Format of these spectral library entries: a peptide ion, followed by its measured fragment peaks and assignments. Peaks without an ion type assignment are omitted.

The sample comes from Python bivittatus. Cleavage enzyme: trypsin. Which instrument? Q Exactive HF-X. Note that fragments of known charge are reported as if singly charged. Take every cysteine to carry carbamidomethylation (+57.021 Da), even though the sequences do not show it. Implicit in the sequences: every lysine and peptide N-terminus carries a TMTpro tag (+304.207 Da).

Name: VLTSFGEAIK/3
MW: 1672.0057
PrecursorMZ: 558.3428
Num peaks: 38
120.081 68 imm(F)
157.134 8 int. AI-CO
159.076 3 int. GE-CO
173.092 1 int. EA-CO
177.102 2 int. FG-CO
185.128 1 int. AI
187.071 22 int. GE
201.087 4 int. EA
205.097 5 int. FG
207.113 5 int. SF-CO
235.108 3 int. SF
258.108 7 int. GEA
292.129 3 int. SFG
305.214 6 cleaved tag
334.140 6 int. FGE
376.288 5 a1
404.283 26 b1
405.177 1 int. FGEA
451.320 100 y1
517.367 21 b2
564.404 47 y2
590.420 1 a3
600.404 12 b3-H2O
618.414 22 b3
635.441 22 y3
677.451 3 a4
687.436 50 b4-H2O
705.447 46 b4
764.483 3 y4
821.506 7 y5
824.520 6 a5
834.504 15 b5-H2O
852.515 14 b5
891.526 4 b6-H2O
909.537 28 b6
1010.584 3 a7
1038.579 12 b7
1109.616 8 b8
Probability: 99%

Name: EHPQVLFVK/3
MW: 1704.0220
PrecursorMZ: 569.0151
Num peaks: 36
110.072 12 imm(H)
120.081 6 imm(F)
185.165 1 int. VL-CO
198.124 8 int. PQ-CO
200.139 2 int. QV-CO
213.160 1 int. VL
226.119 45 int. PQ
228.134 2 int. QV
233.165 2 int. LF-CO
235.119 1 int. HP
261.160 2 int. LF
305.214 7 cleaved tag
325.187 16 int. PQV
406.262 5 a1
438.271 4 int. PQVL
451.320 46 y1
543.321 29 a2
550.389 31 y2
553.305 2 b2-H2O
571.316 100 b2
585.338 1 int. PQVLF
640.373 1 a3
668.368 7 b3
697.457 33 y3
768.432 42 a4
796.427 82 b4
810.541 20 y4
867.505 63 a5
878.468 2 b5-NH3
895.495 35 b5
909.610 8 y5
980.585 3 a6
1008.579 11 b6
1020.640 2 y6-NH3
1134.720 2 y7
1155.647 2 b7
Probability: 99%